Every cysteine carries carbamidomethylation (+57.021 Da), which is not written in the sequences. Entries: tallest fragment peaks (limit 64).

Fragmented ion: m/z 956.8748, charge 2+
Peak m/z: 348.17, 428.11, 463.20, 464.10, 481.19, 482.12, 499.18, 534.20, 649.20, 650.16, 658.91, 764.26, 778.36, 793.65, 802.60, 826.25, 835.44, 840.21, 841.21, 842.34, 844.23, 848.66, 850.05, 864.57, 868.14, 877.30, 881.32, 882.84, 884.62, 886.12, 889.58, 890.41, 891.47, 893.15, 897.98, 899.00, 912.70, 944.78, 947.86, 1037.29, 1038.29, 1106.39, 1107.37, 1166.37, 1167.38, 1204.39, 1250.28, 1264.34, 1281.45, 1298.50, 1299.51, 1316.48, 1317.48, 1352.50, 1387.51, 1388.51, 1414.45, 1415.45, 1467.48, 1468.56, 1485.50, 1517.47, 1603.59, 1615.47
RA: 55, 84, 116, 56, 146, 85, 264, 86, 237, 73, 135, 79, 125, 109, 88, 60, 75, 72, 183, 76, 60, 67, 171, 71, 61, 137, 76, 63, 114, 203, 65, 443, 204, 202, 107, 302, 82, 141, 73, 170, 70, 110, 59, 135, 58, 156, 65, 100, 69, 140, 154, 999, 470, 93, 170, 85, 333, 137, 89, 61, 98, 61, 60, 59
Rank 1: PNSEAPLS[Phospho]GSEDADDSNK
Confidence in the match: high, 90%
Could also be: PNSEAPLSGS[Phospho]EDADDSNK (very low, 10%)
Elemental formula: C72H114N21O38P; Theoretical neutral mass: 1911.7371 Da; Error: -1.1 ppm; Intensity explained: 59%; Protein match: Eukaryotic translation initiation factor 5B (Eif5b, Q05D44); Position in protein: 130-147; Protein's organism: Mus musculus; Neutral mass: 1911.735 Da
Ions assigned under the best match: y3 = 348.17; b4 = 428.11; y4 = 463.20; b5-H2O = 481.19; b5 = 499.18; y6 = 649.20; y6 isotope = 650.16; y13-H3PO4++ = 658.91; y7 = 764.26; b8-H3PO4 = 778.36; b9-H3PO4 = 835.44; y8 = 893.15; precursor-H2O++ = 947.86; y10 = 1037.29; y10 isotope = 1038.29; y11-H3PO4 = 1106.39; y11-H3PO4 isotope = 1107.37; b12-H3PO4 = 1166.37; b12-H3PO4 isotope = 1167.38; y11 = 1204.39; b12 = 1264.34; y12-H2O = 1299.51; y13-H3PO4 = 1316.48; y12 = 1317.48; b14-H3PO4 = 1352.50; y14-H3PO4 = 1387.51; y14-H3PO4 isotope = 1388.51; y13 = 1414.45; y13 isotope = 1415.45; b15-H3PO4 or y14-H2O = 1467.48; y14 = 1485.50; y16-H3PO4 = 1603.59

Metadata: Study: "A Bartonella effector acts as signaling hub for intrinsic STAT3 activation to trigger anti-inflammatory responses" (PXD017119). Organism(s): Mus musculus. Spectrometer: LTQ Orbitrap Elite. Fragment m/z values are accurate only to about 0.5.